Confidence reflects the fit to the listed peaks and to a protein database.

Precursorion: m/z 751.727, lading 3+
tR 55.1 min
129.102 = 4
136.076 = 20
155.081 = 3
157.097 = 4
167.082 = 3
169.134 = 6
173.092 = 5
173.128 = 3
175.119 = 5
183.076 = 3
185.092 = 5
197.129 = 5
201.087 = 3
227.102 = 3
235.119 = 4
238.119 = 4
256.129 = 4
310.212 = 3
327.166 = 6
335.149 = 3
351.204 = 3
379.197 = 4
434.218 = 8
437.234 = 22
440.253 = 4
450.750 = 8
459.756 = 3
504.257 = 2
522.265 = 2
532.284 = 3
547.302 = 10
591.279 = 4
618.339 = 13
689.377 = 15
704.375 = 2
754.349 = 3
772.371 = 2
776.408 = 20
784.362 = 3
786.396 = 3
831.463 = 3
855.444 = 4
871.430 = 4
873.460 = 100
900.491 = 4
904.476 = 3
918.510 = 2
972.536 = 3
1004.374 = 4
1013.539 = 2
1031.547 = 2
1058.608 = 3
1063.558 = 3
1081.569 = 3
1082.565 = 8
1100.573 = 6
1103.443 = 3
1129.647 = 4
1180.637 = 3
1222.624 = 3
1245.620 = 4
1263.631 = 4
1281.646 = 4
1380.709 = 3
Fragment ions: 175.119 = y1; 335.149 = y2; 434.218 = y3; 547.302 = y4; 618.339 = y5; 689.377 = y6; 776.408 = y7; 873.460 = y8; 437.234 = y8^2; 972.536 = y9; 1222.624 = y11; 201.087 = b2; 1031.547 = b10; 1281.646 = b12; 1380.709 = b13; 855.444 = y8-H2O; 183.076 = b2-H2O; 379.197 = b4-H2O; 1013.539 = b10-H2O; 1100.573 = b11-H2O; 1263.631 = b12-H2O; 173.092 = a2; 157.097 = PS-CO internal; 167.082 = PS-H2O internal; 169.134 = PV-CO internal; 185.092 = PS internal; 197.129 = PV internal; 235.119 = PH internal; 238.119 = PSA-H2O internal; 256.129 = PSA internal; 310.212 = PVL internal; 327.166 = PSAA internal; 440.253 = PSAAI internal; 522.265 = PHSTV internal; 136.076 = immonium Y
ID: EAPVLPHSTVSYVPSAAIVC(cam)R [99%]
Modified residues: carbamidomethylation on C20; Monoisotopic mass: 2252.1623 Da; Intensity explained: 76%; Bonds covered: 11 of 20; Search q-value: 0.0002; Protein's organism: Mycobacterium tuberculosis; Observed mass: 2252.159 Da; Residues the ladder does not order: E1-A2, P3-V10, S11-Y12

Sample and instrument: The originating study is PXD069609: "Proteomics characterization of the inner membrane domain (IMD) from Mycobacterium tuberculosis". Sample species: Mycobacterium tuberculosis TBR27. Membrane fractions pelleted, SDS-PAGE short run, in-gel trypsin digestion; nanoLC on C18 column, 150 min gradient, Q Exactive DDA, HCD. The sample: material: inner membrane domain fraction; medium: Middlebrook 7H9 with OADC. Protein cleavage by trypsin. Run on Q Exactive.